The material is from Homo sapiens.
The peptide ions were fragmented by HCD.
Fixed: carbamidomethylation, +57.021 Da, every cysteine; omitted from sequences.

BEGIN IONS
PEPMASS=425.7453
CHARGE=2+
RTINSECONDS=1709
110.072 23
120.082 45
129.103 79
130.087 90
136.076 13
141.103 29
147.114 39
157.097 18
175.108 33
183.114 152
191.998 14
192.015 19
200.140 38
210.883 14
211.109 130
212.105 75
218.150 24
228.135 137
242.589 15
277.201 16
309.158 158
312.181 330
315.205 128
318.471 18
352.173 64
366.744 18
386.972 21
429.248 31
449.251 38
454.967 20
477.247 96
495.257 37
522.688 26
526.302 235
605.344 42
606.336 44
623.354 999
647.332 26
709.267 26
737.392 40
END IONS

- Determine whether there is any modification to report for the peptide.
  No reportable modification.

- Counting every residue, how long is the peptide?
  8 residues in total.

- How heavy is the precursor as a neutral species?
  The neutral mass is 849.476 Da, from (m/z − 1.00728) × 2.

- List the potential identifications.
  INPPNPAK
Assignment confidence: confident, 99%

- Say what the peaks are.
  623.354 (y6), 312.181 (y6(2+)), 526.302 (y5), 309.158 (internal-NPP), 228.135 (b2), 211.109 (b2-NH3), 315.205 (y3), 477.247 (internal-PPNPA), 130.087 (y1-NH3), 129.103 (y1-H2O), 212.105 (internal-NP), 737.392 (y7), 147.114 (y1), 200.140 (a2), 429.248 (y4), 218.150 (y2)

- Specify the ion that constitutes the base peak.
  m/z 623.354, ion y6, the last 6 residues (PPNPAK), charge 1+.

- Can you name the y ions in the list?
  y1, y2, y3, y4, y5, y6 and y7.

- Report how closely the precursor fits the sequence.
  Using the theoretical m/z of 425.7427, one obtains an error of +6.1 ppm.

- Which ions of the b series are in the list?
  b2.